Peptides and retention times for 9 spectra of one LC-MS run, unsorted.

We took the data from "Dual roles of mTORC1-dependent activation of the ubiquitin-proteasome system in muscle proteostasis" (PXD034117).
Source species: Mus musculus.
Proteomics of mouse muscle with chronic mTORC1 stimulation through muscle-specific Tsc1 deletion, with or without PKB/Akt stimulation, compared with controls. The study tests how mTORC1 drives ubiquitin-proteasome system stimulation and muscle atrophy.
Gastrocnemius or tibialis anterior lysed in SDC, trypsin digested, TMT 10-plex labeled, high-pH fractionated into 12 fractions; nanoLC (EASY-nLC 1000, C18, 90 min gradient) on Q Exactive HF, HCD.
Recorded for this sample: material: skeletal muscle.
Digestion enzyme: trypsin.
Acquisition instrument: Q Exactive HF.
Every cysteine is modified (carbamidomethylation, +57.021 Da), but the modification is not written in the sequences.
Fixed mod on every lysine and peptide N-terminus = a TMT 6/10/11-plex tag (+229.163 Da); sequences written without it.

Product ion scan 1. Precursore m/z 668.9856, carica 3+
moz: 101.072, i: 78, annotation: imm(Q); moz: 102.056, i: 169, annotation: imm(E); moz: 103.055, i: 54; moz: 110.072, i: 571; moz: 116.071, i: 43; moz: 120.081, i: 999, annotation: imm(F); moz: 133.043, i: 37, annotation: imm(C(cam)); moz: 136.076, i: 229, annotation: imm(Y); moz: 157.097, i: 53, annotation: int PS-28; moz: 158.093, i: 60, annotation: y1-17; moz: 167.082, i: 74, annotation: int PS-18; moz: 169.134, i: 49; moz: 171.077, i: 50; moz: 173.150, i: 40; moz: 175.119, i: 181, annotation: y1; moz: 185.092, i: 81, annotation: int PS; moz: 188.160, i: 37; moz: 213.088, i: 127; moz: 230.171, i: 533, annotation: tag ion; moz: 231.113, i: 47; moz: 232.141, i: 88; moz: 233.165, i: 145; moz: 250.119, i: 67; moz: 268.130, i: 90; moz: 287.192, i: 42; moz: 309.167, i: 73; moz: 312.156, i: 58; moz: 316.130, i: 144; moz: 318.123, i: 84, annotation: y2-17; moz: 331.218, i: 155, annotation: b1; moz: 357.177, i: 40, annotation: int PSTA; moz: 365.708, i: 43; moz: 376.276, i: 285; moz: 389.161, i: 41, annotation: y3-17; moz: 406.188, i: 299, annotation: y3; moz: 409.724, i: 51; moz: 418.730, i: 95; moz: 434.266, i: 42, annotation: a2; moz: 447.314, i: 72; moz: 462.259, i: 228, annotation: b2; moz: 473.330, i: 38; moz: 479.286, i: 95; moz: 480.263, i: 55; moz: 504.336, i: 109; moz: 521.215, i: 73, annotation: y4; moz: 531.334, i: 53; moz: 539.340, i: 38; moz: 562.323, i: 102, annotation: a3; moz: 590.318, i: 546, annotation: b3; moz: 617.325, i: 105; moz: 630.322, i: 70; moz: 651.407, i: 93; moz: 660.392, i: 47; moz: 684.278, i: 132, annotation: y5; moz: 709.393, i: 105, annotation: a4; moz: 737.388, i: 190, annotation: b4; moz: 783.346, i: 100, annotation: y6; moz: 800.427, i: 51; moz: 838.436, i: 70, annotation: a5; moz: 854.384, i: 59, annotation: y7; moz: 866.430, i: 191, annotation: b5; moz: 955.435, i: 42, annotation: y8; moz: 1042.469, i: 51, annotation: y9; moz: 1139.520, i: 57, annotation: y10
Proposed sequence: TMQFEPSTAVYDACR
Confidence: near certain, 99%
Alternatives: none in contention
Retention time: 55.7 min

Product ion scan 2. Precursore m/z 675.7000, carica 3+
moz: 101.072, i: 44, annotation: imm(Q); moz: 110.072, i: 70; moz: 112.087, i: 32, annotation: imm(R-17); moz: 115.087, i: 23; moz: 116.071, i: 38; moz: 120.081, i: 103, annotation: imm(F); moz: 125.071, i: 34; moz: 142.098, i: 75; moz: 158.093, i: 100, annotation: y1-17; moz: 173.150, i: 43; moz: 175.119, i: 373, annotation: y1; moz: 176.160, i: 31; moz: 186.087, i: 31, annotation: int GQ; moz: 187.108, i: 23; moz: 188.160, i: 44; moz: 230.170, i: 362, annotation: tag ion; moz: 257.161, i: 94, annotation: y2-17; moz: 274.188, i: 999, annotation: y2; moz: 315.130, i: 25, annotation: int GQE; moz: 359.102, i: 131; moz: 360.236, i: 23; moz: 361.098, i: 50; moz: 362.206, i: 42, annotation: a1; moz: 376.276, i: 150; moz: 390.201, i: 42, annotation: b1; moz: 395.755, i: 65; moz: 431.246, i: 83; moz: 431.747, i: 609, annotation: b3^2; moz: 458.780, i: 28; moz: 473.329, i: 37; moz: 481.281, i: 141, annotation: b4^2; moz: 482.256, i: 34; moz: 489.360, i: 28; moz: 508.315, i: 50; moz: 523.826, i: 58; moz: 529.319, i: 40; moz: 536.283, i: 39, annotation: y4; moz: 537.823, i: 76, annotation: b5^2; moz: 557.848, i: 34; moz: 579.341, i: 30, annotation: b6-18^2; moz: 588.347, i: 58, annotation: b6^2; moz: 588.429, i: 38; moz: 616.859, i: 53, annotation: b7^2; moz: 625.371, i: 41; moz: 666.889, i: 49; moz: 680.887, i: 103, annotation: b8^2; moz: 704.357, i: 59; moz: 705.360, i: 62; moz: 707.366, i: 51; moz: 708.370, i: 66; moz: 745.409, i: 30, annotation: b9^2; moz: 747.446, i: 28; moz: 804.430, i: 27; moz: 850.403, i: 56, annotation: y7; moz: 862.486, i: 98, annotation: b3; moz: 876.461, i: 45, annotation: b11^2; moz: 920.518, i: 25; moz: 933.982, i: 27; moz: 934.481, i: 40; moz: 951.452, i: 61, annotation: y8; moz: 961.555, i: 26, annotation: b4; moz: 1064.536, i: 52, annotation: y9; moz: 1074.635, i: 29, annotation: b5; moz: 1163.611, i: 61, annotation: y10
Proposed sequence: CKDVLTGQEFDVR
Confidence: near certain, 99%
Alternatives: none in contention
Retention time: 50.8 min

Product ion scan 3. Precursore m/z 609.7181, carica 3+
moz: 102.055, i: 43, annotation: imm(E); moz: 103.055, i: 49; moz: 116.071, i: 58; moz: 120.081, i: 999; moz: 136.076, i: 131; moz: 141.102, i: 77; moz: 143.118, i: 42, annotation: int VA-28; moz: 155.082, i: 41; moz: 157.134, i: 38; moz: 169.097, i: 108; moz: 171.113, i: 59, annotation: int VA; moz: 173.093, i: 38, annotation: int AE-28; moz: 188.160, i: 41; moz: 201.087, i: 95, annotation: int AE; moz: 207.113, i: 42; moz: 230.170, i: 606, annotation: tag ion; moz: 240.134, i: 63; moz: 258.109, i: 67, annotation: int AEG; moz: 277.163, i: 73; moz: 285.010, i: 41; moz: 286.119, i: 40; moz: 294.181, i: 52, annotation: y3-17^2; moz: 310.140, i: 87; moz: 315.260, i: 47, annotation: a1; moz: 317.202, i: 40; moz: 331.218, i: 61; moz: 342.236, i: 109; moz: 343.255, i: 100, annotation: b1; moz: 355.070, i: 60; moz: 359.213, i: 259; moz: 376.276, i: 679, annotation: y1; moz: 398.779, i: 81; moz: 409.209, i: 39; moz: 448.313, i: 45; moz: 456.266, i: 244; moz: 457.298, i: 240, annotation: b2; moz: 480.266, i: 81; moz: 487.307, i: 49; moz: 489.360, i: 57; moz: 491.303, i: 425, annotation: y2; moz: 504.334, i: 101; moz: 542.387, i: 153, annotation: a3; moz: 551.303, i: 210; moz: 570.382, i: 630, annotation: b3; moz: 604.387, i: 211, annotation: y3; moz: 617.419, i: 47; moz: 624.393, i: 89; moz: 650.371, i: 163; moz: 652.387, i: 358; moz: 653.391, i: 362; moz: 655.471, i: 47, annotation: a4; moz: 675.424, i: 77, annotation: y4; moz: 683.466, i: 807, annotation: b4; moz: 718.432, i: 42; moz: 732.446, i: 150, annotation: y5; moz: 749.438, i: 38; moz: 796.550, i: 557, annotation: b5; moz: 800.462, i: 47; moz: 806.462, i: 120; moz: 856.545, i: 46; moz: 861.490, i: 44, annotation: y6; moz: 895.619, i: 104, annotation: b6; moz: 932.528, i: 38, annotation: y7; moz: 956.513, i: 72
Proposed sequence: LNIIIVAEGAIDK
Confidence: near certain, 99%
Alternatives: none in contention
Retention time: 91.8 min

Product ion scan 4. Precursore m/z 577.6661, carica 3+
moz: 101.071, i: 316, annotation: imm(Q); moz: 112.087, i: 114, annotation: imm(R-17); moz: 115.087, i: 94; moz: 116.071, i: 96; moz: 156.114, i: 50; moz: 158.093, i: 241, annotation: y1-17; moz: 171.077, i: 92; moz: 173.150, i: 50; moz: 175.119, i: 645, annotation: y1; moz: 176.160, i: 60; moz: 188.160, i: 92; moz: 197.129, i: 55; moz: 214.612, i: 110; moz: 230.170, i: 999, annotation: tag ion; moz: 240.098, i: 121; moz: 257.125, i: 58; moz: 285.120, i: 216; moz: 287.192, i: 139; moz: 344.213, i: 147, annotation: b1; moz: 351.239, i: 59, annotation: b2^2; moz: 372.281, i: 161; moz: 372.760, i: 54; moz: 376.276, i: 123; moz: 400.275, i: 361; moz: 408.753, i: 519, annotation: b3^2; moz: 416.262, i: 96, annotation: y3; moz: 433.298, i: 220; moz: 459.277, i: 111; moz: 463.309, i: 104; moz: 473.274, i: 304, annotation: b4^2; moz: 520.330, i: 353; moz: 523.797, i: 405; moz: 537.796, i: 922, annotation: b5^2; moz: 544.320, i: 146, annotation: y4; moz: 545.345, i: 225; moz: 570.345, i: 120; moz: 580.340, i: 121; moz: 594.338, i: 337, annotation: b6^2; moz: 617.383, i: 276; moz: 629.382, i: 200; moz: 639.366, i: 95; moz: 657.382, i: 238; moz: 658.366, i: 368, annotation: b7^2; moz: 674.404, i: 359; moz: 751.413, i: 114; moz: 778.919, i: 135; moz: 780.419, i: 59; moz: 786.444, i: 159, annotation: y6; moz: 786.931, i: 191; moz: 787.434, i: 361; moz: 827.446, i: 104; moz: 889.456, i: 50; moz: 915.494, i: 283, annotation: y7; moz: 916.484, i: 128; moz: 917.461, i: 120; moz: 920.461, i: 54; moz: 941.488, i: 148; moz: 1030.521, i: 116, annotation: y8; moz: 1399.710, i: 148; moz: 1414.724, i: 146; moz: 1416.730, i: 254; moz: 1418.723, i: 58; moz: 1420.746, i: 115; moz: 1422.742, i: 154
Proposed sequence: NKDEEIQQLR
Confidence: near certain, 99%
Alternatives: none in contention
Retention time: 33.9 min

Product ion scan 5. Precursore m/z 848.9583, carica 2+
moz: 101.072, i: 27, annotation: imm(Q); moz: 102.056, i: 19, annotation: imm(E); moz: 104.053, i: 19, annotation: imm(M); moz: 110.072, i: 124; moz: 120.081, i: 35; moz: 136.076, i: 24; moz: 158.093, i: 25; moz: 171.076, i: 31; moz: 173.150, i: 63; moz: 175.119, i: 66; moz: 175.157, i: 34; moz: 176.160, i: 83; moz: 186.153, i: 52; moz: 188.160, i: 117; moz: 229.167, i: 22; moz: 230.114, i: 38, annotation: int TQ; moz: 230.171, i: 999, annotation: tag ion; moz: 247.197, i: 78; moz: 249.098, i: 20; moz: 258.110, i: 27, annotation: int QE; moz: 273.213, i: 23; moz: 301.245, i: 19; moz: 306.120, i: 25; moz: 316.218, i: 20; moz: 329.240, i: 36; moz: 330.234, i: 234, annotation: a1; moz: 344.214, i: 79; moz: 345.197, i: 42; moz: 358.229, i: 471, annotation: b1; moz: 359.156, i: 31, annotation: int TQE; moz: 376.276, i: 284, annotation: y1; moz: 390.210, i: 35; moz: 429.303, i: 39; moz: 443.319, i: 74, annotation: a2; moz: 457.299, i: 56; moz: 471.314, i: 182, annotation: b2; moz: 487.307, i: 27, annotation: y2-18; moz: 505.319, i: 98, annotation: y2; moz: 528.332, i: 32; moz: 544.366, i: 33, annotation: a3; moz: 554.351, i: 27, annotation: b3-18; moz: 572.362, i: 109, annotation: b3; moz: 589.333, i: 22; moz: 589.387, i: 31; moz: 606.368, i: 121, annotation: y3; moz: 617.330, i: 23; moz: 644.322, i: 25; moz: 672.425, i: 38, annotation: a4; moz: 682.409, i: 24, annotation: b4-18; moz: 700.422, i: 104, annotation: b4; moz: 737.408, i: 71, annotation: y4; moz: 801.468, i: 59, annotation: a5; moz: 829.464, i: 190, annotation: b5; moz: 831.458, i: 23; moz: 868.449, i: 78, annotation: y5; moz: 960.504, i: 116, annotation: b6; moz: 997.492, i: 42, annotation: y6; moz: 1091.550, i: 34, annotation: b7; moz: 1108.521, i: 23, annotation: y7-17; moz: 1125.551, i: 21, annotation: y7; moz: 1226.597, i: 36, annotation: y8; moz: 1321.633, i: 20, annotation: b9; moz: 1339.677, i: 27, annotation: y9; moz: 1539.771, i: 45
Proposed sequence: QLTQEMMTEK
Confidence: near certain, 99%
Alternatives: none in contention
Retention time: 49.5 min

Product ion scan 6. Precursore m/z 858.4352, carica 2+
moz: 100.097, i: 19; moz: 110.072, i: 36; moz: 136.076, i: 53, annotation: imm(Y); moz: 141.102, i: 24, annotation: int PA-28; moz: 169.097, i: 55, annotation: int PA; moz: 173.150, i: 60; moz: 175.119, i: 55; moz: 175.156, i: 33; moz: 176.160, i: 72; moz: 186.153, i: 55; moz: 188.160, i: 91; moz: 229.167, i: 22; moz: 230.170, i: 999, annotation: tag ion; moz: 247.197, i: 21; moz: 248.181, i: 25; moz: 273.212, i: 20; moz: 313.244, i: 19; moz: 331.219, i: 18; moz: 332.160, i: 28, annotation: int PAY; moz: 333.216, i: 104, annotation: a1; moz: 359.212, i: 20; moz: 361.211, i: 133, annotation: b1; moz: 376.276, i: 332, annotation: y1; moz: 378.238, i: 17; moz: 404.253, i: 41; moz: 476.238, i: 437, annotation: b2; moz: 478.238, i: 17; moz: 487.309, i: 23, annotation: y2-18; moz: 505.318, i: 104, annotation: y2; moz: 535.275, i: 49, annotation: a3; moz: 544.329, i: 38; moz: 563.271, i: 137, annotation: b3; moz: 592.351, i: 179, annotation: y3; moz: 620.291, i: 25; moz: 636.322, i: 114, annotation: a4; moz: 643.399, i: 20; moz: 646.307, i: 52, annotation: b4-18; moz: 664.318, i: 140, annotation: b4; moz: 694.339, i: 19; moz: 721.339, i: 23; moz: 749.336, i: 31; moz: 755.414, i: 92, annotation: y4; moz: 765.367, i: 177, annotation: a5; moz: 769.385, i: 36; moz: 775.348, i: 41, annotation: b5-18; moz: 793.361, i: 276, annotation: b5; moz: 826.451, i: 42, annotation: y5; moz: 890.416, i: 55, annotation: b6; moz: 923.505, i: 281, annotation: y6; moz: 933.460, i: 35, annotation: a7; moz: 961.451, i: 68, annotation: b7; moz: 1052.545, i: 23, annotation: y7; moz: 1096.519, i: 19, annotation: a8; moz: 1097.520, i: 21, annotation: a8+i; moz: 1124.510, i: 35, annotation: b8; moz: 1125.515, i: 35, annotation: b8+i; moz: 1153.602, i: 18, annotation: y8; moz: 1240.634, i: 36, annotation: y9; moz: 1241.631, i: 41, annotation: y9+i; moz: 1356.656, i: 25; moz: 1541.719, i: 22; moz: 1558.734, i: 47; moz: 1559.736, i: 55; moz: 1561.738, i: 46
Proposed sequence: MDSTEPAYSEK
Confidence: near certain, 99%
Alternatives: none in contention
Retention time: 36.6 min

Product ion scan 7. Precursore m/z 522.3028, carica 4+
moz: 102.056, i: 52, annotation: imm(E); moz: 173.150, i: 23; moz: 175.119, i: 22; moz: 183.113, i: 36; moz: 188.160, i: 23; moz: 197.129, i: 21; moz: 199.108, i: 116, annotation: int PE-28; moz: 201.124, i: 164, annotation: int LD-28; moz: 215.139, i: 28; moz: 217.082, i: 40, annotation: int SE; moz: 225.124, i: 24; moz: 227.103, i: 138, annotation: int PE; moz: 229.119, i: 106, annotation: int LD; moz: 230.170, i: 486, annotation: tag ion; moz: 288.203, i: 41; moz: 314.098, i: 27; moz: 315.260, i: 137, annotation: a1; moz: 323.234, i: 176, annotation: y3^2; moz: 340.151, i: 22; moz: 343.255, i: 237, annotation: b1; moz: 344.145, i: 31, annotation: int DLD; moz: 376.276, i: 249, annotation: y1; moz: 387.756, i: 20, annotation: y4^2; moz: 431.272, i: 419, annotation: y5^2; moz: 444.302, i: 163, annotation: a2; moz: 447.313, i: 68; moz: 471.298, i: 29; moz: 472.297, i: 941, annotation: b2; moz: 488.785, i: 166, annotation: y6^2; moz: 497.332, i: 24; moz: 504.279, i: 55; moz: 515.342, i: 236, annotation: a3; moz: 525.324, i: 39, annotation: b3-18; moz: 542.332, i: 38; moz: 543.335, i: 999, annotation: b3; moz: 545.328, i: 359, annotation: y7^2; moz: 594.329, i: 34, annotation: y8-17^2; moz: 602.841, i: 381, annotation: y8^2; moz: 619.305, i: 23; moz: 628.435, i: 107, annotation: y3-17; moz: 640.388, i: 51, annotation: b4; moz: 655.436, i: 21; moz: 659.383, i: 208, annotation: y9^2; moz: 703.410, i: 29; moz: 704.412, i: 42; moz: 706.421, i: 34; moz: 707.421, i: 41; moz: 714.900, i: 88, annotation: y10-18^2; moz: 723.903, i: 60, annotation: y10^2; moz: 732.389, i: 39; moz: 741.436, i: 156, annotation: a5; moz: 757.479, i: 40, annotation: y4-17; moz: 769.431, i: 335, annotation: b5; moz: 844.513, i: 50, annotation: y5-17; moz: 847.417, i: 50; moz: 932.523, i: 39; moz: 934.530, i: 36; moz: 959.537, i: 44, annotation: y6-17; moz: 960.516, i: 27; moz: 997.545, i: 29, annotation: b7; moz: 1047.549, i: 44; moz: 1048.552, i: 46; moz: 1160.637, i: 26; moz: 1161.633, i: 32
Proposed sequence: LEAPELDLDSELRK
Confidence: near certain, 99%
Alternatives: none in contention
Retention time: 69.6 min

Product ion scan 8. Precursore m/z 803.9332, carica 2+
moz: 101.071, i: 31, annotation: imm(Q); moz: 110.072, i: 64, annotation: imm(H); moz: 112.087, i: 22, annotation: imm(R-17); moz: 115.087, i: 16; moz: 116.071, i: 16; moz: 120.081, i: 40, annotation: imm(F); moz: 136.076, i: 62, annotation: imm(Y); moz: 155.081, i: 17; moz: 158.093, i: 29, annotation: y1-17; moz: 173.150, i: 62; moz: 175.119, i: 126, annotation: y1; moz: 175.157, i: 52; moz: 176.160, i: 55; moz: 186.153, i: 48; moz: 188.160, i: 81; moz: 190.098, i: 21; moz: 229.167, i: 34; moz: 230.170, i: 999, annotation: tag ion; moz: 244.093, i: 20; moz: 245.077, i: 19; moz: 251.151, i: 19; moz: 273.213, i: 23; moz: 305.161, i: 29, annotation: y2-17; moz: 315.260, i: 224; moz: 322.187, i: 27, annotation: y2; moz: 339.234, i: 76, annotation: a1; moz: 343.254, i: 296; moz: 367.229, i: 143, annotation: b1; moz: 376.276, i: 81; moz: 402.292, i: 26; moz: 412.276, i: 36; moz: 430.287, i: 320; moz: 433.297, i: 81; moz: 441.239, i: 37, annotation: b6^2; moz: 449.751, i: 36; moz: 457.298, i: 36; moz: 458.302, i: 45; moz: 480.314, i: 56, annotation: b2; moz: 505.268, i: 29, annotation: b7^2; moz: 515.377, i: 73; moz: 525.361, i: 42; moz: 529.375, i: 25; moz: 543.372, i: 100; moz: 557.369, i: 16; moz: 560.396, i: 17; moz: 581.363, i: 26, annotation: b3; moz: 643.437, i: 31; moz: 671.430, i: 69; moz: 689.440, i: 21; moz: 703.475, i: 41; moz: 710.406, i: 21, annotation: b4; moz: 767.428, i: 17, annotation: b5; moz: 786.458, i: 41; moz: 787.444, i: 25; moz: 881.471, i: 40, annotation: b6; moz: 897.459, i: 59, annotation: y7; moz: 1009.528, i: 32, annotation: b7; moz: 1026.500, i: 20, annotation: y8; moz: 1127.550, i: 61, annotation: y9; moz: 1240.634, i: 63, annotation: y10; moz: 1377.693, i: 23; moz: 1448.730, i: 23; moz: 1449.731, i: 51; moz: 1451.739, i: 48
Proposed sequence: HLTEGNQYLFR
Confidence: near certain, 99%
Alternatives: none in contention
Retention time: 44.2 min

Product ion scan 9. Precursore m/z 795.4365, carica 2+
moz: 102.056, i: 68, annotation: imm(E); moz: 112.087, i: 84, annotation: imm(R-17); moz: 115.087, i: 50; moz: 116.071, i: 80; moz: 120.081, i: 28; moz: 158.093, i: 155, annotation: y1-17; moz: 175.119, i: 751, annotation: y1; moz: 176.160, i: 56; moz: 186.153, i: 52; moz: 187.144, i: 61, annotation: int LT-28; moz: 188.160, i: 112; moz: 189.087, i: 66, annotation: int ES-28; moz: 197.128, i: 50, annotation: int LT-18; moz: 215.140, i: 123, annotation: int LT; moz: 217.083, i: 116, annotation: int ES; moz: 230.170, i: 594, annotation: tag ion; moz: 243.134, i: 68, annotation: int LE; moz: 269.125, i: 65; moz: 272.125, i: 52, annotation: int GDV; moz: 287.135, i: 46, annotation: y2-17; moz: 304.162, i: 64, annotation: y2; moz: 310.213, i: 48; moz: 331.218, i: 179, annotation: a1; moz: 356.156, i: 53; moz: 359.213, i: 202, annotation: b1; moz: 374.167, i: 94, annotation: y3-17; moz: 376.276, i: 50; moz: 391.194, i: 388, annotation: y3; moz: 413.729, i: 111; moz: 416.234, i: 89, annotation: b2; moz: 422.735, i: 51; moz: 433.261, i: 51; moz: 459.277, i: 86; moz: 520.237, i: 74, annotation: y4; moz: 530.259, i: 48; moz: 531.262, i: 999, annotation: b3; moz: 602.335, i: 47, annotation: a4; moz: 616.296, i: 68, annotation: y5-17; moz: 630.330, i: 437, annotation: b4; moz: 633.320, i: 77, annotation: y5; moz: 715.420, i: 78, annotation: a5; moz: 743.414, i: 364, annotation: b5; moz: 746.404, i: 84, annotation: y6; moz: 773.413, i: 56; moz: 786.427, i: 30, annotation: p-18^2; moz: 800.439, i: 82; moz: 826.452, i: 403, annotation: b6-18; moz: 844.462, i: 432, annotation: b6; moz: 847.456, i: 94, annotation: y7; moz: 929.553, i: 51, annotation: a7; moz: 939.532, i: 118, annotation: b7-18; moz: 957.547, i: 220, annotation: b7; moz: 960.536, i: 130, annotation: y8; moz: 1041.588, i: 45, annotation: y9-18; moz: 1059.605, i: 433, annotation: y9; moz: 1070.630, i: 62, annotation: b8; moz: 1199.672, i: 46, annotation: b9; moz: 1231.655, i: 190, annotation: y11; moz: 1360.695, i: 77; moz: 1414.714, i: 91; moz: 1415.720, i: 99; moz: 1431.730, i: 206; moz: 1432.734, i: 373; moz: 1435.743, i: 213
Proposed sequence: EGDVLTLLESER
Confidence: near certain, 99%
Alternatives: none in contention
Retention time: 75.6 min